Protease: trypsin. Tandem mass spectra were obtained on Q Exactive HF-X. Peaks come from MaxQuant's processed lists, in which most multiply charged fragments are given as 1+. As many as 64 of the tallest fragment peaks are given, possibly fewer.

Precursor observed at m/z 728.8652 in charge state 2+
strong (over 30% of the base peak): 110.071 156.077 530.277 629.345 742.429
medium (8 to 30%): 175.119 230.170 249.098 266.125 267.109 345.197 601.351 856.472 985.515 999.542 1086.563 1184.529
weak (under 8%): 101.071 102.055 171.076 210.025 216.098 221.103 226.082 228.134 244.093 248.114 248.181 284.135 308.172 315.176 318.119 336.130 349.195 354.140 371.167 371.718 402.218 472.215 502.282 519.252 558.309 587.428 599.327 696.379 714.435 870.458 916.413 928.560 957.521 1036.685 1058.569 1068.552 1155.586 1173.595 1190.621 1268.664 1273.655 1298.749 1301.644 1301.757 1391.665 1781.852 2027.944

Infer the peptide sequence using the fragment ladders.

Precursor record: m/z 728.8652 | charge 2+ | neutral mass 1455.716 Da.

y ladder, starting at 19.018 for water plus a proton, read from the C-terminus:
y1 156.077: +137.059 = H
y2 284.135: +128.058 = Q
y3 371.167: +87.032 = S
y4 472.215: +101.048 = T
From the last y ion up to MH+: 984.51 = a stretch that the mass alone does not identify

b series, read from the N-terminus, beginning at a proton (1.007):
b1 345.197: +344.190 = D with the terminal +229.16
b2 402.218: +57.021 = G
b3 530.277: +128.059 = Q
b4 629.345: +99.068 = V
b5 742.429: +113.084 = L/I
b6 856.472: +114.043 = N
b7 985.515: +129.043 = E
b8 1086.563: +101.048 = T
b9 1173.595: +87.032 = S
b10 1301.644: +128.049 = Q
The whole peptide (MH+ - H2O) lies 137.07 above the last b ion, matching H

We match the spectrum to (tmt)-DGQVINETSQH, calculated mass 1455.716 Da. The steps do not tell L from I, so the letters chosen there are not shown by the ladders.

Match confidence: 99%
Annotated peaks: {"y1": 156.08, "b4": 629.35, "immonium H": 110.07, "b3": 530.28, "b5": 742.43, "b7": 985.52, "b6": 856.47, "y2-NH3": 267.11, "a4": 601.35, "intact tag": 230.17, "b1": 345.20, "y2-H2O": 266.13, "b8": 1086.56, "int(NE)": 244.09, "b2": 402.22, "y3": 371.17, "immonium Q": 101.07, "a7": 957.52, "y9-H2O(2+)": 519.25, "b9": 1173.60, "a3": 502.28, "a5": 714.44, "b8-H2O": 1068.55, "y4": 472.22, "int(QV)": 228.13, "y3-NH3": 354.14, "b9-H2O": 1155.59, "int(SQ)": 216.10, "b10": 1301.64, "y2": 284.14, "int(NE-H2O)": 226.08, "immonium E": 102.06, "a8": 1058.57, "a10": 1273.66}